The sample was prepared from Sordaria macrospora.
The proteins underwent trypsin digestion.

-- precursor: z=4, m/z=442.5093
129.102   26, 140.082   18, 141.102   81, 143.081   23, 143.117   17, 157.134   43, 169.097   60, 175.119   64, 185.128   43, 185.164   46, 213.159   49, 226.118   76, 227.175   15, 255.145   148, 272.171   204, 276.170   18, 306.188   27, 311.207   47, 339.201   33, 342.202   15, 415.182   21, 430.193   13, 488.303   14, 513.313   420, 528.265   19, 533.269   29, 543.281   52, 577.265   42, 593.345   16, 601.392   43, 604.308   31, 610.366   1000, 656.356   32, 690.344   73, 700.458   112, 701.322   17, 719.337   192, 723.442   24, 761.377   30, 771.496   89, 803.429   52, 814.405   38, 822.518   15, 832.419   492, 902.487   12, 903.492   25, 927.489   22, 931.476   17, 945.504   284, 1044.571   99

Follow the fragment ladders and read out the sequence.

The precursor ion (m/z 442.5093, charge 4+) has a neutral mass of 1766.008 Da.

y series, C-terminal end first, starting from the mass of water plus a proton (19.018):
y1 175.119: +156.101 = R
y2 272.171: +97.052 = P
y ion 513.313: +241.142 = possibly L/I + Q (order not shown)
y ion 610.366: +97.053 = P
y ion 822.518: +212.152 = possibly L/I + V (order not shown)
Step from the final y ion to the whole peptide (MH+): 944.50 = residues left unassigned

b-ion ladder, read starting at the N-terminus, from a single proton (1.007):
b2 143.081: +142.074 = maybe A + A
b ion 533.269: +390.188 = residues left unassigned
b ion 604.308: +71.039 = A
b ion 719.337: +115.029 = D
b ion 832.419: +113.082 = L/I
b ion 945.504: +113.085 = L/I
b ion 1044.571: +99.067 = V

Given the precursor mass, the b ion at 1044.571 and the y ion at 610.366 break bonds that are 113.09 apart: L/I

These steps get as far as [142.074 Da][390.188 Da]ADLLVLP[241.142 Da]PR, leaving the gaps open. Mass does not tell L from I, so L stands for either.

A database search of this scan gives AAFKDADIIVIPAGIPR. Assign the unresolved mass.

142.074 = AA (calculated 142.074)
390.188 = FKD (calculated 390.190)
241.142 = AGI (calculated 241.143)
Its calculated mass is 1766.009 Da, and the precursor gives 1766.008.

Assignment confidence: 0.99
Peak assignments:
141.102,int(PA-CO)
143.081,b2
169.097,int(PA)
175.119,y1
185.164,int(IV-CO)
213.159,int(IV)
226.118,int(PAG)
227.175,int(II)
255.145,y2-NH3
272.171,y2
276.170,int(FK)
339.201,int(IPAG)
342.202,int(DII)
415.182,int(DADI)
430.193,int(KDAD)
513.313,y5
533.269,b5
593.345,y6-NH3
604.308,b6
610.366,y6
701.322,b7-H2O
719.337,b7
814.405,b8-H2O
822.518,y8
832.419,b8
927.489,b9-H2O
945.504,b9
1044.571,b10